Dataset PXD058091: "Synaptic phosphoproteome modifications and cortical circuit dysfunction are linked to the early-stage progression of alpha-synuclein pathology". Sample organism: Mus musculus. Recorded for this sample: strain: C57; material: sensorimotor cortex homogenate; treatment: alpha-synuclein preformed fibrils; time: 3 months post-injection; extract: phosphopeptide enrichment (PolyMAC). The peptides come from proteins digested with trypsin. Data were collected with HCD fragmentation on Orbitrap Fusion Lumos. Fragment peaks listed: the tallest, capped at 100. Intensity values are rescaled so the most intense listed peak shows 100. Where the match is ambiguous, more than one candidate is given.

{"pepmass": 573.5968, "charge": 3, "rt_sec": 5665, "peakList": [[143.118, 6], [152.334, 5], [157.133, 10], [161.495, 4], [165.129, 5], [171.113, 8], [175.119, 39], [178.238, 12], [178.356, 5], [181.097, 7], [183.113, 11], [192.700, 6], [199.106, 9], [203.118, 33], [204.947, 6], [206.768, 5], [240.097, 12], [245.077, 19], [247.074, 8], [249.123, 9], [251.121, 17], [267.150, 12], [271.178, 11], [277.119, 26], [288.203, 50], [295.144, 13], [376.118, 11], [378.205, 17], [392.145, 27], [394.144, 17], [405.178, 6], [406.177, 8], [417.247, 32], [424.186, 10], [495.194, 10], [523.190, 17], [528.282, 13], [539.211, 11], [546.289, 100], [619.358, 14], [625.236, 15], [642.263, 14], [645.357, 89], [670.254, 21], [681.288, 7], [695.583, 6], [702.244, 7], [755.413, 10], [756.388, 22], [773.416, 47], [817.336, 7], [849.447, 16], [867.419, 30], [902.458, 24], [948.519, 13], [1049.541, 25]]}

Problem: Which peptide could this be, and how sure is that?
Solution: FMDEFFEQVEEIR
Assignment confidence: 99%

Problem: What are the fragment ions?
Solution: y1 at 175.119, int. DE at 245.077, int. MD at 247.074, int. EF-CO at 249.123, a2 at 251.121, int. FF-CO at 267.150, y2-NH3 at 271.178, int. EF at 277.119, y2 at 288.203, int. FF at 295.144, int. MDE at 376.118, y6-H2O 2+ at 378.205, int. DEF at 392.145, b3 at 394.144, int. FEQ at 405.178, int. EFF-H2O at 406.177, y3 at 417.247, int. EFF at 424.186, a4 at 495.194, b4 at 523.190, y4-H2O at 528.282, int. DEFF at 539.211, y4 at 546.289, a5 at 642.263, y5 at 645.357, b5 at 670.254, y6-NH3 at 756.388, y6 at 773.416, y7 at 902.458

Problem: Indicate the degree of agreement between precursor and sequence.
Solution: That is an error of +1.6 ppm, since the calculated m/z is 573.5959.